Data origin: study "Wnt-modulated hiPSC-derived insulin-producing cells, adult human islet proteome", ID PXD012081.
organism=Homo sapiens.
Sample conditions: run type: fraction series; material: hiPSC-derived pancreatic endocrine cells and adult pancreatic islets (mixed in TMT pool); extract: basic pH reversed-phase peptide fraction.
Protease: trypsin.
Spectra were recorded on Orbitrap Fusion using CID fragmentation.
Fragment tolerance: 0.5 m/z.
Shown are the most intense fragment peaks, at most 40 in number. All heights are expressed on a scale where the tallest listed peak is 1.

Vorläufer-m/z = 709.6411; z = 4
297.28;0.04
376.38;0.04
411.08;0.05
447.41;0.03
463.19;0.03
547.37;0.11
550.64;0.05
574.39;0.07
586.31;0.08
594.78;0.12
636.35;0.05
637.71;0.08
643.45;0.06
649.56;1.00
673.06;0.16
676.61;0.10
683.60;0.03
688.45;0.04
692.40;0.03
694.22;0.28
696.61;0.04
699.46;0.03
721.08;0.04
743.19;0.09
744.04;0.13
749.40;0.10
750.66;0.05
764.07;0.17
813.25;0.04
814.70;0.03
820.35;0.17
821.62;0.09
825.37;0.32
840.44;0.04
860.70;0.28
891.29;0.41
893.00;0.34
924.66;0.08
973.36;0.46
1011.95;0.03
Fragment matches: y1 376.38 | y3 547.37 | b9²⁺ 594.78 | b3 636.35 | y14³⁺ 673.06 | y8²⁺ 694.22 | y15³⁺ 696.61 | y9²⁺ 743.19 | b4 749.40 | b16³⁺ 764.07 | y5 813.25 | b5 820.35 | y10²⁺ 825.37 | y11²⁺ 860.70 | b6 891.29 | y12²⁺ 924.66 | y13²⁺ 973.36 | b14²⁺ 1011.95
Candidate sequences:
1. [+229.1629]-YGWLAAPQAYVSEK[+229.1629]HEGNK[+229.1629] - 99%
Modifications: a TMT 6/10/11-plex tag on the N-terminus, a TMT 6/10/11-plex tag on K14 and a TMT 6/10/11-plex tag on K19
Explained intensity: 55%
Bonds covered: 12 of 18
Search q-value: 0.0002
Species: Homo sapiens